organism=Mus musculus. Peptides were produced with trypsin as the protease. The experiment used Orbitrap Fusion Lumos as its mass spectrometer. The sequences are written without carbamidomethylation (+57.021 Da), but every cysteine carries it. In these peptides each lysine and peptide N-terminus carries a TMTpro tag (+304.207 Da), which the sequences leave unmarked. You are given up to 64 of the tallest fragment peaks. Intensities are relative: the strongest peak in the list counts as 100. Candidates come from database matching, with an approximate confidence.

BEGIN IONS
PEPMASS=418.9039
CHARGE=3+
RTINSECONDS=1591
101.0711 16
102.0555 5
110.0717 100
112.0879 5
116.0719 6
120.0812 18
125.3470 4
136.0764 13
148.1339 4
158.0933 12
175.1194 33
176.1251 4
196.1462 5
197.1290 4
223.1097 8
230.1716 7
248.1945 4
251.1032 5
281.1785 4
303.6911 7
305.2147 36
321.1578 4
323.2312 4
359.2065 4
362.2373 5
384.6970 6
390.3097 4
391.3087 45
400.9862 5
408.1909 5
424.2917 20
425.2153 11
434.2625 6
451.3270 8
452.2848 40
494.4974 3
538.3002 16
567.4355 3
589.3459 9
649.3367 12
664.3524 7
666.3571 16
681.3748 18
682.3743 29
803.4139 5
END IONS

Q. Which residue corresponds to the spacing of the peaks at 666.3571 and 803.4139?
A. gap=137.0568; residue=histidine (H); residue mass=137.0589

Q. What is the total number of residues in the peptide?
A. 7 residues long.

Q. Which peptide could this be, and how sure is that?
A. FHQLSYR [secure]

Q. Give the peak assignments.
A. 175.1194 [y1 +R]; 425.2153 [y3 +SY]; 538.3002 [y4 +L]; 666.3571 [y5 +Q]; 803.4139 [y6 +H]; 452.2848 [b1 +F]; 589.3459 [b2 +H]; 359.2065 [b3^2 +Q]; 158.0933 [y1-NH3]; 321.1578 [y2-NH3]; 408.1909 [y3-NH3]; 649.3367 [y5-NH3]; 424.2917 [a1]; 223.1097 [internal SY-CO]; 251.1032 [internal SY]; 101.0711 [Q immonium]; 110.0717 [H immonium]; 112.0879 [R-NH3 immonium]; 120.0812 [F immonium]; 136.0764 [Y immonium]; 305.2147 [cleaved tag]